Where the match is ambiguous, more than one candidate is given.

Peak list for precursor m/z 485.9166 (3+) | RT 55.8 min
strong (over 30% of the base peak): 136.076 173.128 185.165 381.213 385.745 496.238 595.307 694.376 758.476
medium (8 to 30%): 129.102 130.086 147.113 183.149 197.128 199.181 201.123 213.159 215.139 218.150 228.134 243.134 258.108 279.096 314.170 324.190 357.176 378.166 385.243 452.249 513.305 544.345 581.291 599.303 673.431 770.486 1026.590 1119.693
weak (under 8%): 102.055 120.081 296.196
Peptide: ELVQEYVVDYAK
Estimated probability: 0.99
Mods: none
Formula: C67H102N14O22
Monoisotopic mass: 1454.7293 Da
Bonds covered: 8 of 11
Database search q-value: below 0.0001
Protein: Thiol-specific monooxygenase (SMACR_02604, A0A8S9A3D5)
Order not shown by the fragments: E1-L2, V3-E5
Annotated peaks:
y1 +K: 147.113
y2 +A: 218.150
y3 +Y: 381.213
y4 +D: 496.238
y5 +V: 595.307
y6 +V: 694.376
b2 +EL: 243.134
b5 +VQE: 599.303
y1-H2O: 129.102
y1-NH3: 130.086
y2-NH3: 201.123
b3-H2O: 324.190
b4-H2O: 452.249
b5-H2O: 581.291
a1: 102.055
a2: 215.139
internal LV-CO: 185.165
internal LV: 213.159
internal VQ: 228.134
internal QE: 258.108
internal DY: 279.096
internal VVD: 314.170
internal VQE: 357.176
internal VDY: 378.166
immonium Y: 136.076

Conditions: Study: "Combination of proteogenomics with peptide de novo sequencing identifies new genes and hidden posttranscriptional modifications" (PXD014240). The sample is from Sordaria macrospora. Protein digestion was performed with trypsin.